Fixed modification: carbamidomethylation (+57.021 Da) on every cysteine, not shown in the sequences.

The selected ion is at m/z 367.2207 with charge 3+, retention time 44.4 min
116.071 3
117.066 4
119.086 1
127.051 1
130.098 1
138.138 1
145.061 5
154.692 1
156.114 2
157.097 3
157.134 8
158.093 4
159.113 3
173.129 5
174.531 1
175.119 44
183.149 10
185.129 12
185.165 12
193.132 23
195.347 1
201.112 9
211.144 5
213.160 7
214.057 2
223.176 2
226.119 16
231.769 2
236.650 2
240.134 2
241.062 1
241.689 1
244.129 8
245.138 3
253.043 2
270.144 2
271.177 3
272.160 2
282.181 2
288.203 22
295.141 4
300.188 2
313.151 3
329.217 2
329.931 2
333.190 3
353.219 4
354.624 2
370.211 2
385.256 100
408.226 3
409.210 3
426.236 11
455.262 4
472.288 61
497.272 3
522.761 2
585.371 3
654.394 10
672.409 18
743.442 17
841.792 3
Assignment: GSVLASLSPLR, probability 99%
Matched intensity: 81%
Measured neutral mass: 1098.640 Da
Residues the ladder does not order: G1-S2
Explained peaks:
116.071 3 ?
117.066 4 a2
119.086 1 ?
127.051 1 b2-H2O
130.098 1 ?
138.138 1 ?
145.061 5 b2
154.692 1 ?
156.114 2 ?
157.097 3 ?
157.134 8 int LA-CO
158.093 4 y1-NH3
159.113 3 ?
173.129 5 ?
174.531 1 ?
175.119 44 y1
183.149 10 int PL-CO
185.129 12 int LA
185.165 12 int VL-CO
193.132 23 y3++
195.347 1 ?
201.112 9 ?
211.144 5 int PL
213.160 7 int VL
214.057 2 ?
223.176 2 ?
226.119 16 b3-H2O
231.769 2 ?
236.650 2 y4++
240.134 2 ?
241.062 1 ?
241.689 1 ?
244.129 8 b3
245.138 3 ?
253.043 2 ?
270.144 2 ?
271.177 3 y2-NH3
272.160 2 int LAS
282.181 2 ?
288.203 22 y2
295.141 4 ?
300.188 2 ?
313.151 3 ?
329.217 2 ?
329.931 2 ?
333.190 3 ?
353.219 4 ?
354.624 2 ?
370.211 2 ?
385.256 100 y3
408.226 3 ?
409.210 3 ?
426.236 11 ?
455.262 4 y4-NH3
472.288 61 y4
497.272 3 b6-H2O
522.761 2 ?
585.371 3 y5
654.394 10 y6-H2O
672.409 18 y6
743.442 17 y7
841.792 3 ?

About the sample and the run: The sample originates from Homo sapiens. Proteolytic enzyme: trypsin. The data were collected using HCD fragmentation.